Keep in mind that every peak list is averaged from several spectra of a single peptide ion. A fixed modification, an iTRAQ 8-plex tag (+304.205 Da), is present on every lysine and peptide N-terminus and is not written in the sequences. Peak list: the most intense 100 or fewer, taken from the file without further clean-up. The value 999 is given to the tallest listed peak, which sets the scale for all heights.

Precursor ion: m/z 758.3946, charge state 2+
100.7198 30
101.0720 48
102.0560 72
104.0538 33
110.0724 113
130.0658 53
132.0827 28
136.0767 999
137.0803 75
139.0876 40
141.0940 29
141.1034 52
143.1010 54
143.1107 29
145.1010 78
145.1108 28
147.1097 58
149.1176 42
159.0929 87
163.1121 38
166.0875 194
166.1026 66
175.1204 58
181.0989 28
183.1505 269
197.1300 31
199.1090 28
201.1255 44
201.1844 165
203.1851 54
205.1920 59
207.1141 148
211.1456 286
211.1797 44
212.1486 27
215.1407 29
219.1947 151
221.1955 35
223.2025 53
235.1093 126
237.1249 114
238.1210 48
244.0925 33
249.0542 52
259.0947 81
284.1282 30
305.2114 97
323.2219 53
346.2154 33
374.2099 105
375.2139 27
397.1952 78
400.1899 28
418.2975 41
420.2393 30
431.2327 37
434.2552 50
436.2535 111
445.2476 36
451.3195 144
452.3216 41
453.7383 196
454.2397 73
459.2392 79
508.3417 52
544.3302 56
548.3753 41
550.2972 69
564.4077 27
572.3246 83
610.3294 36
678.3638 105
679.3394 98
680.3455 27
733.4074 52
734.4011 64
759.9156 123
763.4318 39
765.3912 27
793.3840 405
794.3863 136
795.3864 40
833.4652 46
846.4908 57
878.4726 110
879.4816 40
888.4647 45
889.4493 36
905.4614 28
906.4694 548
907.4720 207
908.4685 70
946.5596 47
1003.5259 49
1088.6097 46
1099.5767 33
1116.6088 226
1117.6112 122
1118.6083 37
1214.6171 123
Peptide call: MNENLPLYAF
ID confidence: 99%
Mods: only the fixed ones | Calculated mass: 1514.7746 Da | Explained intensity: 49% | Source protein: Inducible lysine decarboxylase (cadA, P0A9H3) | Residues: 73-82 | Taxon: Escherichia coli | Order taken from the database: none
Labelled peaks: 102.0560 imm(E), 104.0538 imm(M), 136.0767 imm(Y), 137.0803 imm(Y) isotope, 166.0875 y1, 237.1249 y2, 305.2114 intact tag, 374.2099 internal PLY, 375.2139 internal PLY isotope, 400.1899 y3, 436.2535 b1, 445.2476 internal PLYA, 550.2972 b2, 610.3294 y5, 679.3394 b3, 680.3455 b3 isotope, 765.3912 a4, 793.3840 b4, 794.3863 b4 isotope, 795.3864 b4 2nd isotope, 878.4726 a5, 879.4816 a5 isotope, 888.4647 b5-H2O, 889.4493 b5-NH3, 906.4694 b5, 907.4720 b5 isotope, 908.4685 b5 2nd isotope, 1003.5259 b6, 1088.6097 a7, 1099.5767 b7-NH3, 1116.6088 b7, 1117.6112 b7 isotope, 1118.6083 b7 2nd isotope

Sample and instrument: Sample: Escherichia coli. For these spectra the fragmentation method was HCD.